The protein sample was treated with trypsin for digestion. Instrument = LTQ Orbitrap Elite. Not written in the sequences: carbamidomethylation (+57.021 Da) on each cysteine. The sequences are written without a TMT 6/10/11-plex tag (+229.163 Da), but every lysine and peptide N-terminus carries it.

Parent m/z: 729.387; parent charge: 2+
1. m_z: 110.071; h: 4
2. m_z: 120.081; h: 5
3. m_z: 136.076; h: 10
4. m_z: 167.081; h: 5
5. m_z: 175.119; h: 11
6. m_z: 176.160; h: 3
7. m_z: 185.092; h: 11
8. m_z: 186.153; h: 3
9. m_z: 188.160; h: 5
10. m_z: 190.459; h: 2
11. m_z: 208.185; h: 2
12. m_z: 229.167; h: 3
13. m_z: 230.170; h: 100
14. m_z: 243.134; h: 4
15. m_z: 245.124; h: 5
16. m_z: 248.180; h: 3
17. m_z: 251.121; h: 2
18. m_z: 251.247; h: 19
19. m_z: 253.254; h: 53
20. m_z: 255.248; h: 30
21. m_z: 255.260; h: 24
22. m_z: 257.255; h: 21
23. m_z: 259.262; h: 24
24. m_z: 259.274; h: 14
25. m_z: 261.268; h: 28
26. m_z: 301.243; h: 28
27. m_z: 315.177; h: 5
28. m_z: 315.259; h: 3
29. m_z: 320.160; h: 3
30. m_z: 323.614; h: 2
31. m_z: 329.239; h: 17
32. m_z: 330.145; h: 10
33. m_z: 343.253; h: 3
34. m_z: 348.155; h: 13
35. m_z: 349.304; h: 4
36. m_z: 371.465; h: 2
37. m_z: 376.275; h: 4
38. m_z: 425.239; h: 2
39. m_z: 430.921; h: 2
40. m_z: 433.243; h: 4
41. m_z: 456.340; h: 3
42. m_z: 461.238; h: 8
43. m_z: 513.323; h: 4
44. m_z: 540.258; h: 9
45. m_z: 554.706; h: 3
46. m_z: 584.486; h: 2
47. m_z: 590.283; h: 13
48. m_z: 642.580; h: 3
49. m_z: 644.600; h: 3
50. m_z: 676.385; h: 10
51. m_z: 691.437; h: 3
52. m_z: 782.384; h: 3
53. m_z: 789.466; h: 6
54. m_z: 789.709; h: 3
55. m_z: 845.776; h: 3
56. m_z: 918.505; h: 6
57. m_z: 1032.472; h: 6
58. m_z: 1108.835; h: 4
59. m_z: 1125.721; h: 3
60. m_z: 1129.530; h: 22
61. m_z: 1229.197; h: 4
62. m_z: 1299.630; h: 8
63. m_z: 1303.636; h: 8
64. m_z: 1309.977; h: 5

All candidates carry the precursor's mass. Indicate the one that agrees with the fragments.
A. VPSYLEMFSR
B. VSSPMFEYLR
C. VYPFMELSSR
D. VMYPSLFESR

A. Totals of matched b and y ions: 10 for A, 3 for B, 3 for C and 3 for D.

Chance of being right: 99%
Fragment ions:
mz,ion
120.081,immonium F
136.076,immonium Y
175.119,y1
230.170,intact tag
245.124,y2-NH3
301.243,a1
329.239,b1
330.145,int. PSY-H2O
348.155,int. PSY
461.238,int. PSYL
513.323,b3
540.258,y4
590.283,int. PSYLE
676.385,b4
782.384,y6
789.466,b5
918.505,b6
1032.472,y8
1129.530,y9